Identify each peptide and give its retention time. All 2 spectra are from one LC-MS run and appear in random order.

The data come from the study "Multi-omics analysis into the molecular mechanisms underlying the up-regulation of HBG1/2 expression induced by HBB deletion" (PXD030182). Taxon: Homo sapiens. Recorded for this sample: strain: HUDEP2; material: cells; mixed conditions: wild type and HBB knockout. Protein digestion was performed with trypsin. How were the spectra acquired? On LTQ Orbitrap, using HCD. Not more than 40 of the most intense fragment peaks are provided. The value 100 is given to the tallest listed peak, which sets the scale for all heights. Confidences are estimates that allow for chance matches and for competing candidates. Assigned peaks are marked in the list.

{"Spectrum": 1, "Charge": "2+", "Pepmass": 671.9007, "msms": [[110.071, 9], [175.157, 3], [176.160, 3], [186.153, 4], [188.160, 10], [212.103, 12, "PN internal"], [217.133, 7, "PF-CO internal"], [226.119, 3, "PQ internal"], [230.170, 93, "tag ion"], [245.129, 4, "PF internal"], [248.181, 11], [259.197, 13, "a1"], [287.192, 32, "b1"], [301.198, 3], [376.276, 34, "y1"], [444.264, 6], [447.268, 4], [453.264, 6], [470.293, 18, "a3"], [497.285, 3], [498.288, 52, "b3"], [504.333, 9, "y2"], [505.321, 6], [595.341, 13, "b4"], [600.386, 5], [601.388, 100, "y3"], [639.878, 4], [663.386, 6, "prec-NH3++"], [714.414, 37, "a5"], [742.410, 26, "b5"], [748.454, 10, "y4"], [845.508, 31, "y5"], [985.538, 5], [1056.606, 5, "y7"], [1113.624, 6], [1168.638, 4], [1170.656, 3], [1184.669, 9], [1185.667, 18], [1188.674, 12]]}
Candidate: (tmt)-GPNPFPQK(tmt), probability 0.99
Recorded at 62.5 min

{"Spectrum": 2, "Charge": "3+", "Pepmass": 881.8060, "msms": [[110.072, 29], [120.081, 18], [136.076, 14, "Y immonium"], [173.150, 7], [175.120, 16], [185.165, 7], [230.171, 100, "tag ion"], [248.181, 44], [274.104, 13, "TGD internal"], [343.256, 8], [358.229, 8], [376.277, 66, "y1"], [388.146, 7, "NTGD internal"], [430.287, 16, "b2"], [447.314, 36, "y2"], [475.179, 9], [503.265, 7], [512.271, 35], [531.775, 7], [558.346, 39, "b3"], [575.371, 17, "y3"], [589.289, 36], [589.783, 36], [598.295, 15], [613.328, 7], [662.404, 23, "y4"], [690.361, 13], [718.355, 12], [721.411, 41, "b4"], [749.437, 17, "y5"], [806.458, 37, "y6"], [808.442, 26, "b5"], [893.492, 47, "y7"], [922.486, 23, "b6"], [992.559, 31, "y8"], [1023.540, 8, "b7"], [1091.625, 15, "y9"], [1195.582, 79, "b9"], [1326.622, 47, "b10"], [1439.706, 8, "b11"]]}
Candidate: (tmt)-SLQYSNTGDMILVVSGSSQAK(tmt), probability 0.99
Recorded at 100.7 min